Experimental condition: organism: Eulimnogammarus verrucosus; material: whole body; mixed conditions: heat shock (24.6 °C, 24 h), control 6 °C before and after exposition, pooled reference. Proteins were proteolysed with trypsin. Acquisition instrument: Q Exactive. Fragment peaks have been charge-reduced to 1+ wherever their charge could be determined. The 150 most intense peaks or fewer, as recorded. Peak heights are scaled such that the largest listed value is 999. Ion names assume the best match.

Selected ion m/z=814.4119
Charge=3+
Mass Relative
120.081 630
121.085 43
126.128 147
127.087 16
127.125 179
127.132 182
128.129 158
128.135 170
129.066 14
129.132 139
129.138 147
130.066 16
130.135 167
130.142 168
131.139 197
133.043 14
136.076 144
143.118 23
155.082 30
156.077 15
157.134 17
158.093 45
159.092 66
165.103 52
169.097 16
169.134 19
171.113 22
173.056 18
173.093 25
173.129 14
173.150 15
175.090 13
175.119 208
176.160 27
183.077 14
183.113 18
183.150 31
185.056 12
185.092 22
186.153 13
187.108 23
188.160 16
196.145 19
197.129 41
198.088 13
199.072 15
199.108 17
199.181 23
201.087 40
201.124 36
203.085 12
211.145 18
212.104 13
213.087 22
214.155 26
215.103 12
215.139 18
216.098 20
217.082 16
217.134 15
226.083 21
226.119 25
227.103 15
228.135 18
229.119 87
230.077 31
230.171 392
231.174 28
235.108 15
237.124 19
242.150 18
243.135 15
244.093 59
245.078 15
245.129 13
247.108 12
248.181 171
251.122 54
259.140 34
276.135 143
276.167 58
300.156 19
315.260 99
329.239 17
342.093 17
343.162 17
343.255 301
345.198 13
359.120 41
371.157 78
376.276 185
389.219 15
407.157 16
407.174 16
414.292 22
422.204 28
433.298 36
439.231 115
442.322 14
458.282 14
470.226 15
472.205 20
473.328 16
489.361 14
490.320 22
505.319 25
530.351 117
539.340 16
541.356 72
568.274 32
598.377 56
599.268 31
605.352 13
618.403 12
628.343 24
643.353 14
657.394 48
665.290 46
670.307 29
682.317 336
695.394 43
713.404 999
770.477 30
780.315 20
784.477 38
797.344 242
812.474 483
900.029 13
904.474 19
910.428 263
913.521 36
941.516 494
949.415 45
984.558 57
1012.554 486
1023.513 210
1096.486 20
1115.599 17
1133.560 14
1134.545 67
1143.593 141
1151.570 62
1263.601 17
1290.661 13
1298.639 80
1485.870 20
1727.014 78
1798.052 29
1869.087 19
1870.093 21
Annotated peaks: imm(F) (120.08); imm(F) isotope (121.09); reporter ion (126.13); reporter ion (127.13); reporter ion (127.13); reporter ion (128.13); reporter ion (128.14); reporter ion (129.13); reporter ion (129.14); reporter ion (130.14); reporter ion (130.14); reporter ion (131.14); imm(Y) (136.08); y1-NH3+ (158.09); int(PT-CO) (171.11); int(GD) (173.06); int(EA-CO) (173.09); int(AM-CO) (175.09); y1+ (175.12); int(EA-H2O) (183.08); int(DV-CO) (187.11); int(PT) (199.11); int(EA) (201.09); int(VE-CO) (201.12); int(AM) (203.09); int(QL-CO) (214.16); int(DV) (215.10); int(NE-CO) (216.10); int(NE-H2O) (226.08); int(VE) (229.12); int(DN) (230.08); tag ion (230.17); tag ion isotope (231.17); int(QL) (242.15); int(NE) (244.09); y2-NH3+ (259.14); int(FQ) (276.14); y2+ (276.17); int(VEA) (300.16); a1+ (315.26); int(LDN) (343.16); b1+ (343.26); int(DNE) (359.12); int(PTGD) (371.16); int(FQL) (389.22); int(NEY) (407.16); int(MFQ) (407.17); y3-NH3+ (422.20); y3+ (439.23); int(PTGDV) (470.23); int(LDNE) (472.21); b3+ (541.36); y4+ (568.27); b4+ (598.38); int(PTGDVE) (599.27); y5-NH3+ (665.29); y5+ (682.32); b5-H2O+ (695.39); b5+ (713.40); y6-NH3+ (780.32); a6+ (784.48); y6+ (797.34); b6+ (812.47); y7+ (910.43); a7+ (913.52); b7+ (941.52); a8+ (984.56); b8+ (1012.55); y8+ (1023.51); a9+ (1115.60); y9-H2O+ (1133.56); y9-NH3+ (1134.55); b9+ (1143.59); y9+ (1151.57); b10+ (1290.66); y10+ (1298.64)
Matches:
1) (tmt)-LPTGDVEAMFQLLDNEYTR | 99%
Modifications: a TMT 6/10/11-plex tag on the N-terminus
Formula: C105[13C]4H170N25[15N]O35S
Mass error: -0.3 ppm
Matched intensity: 82%
Backbone bonds with an ion: 17 of 18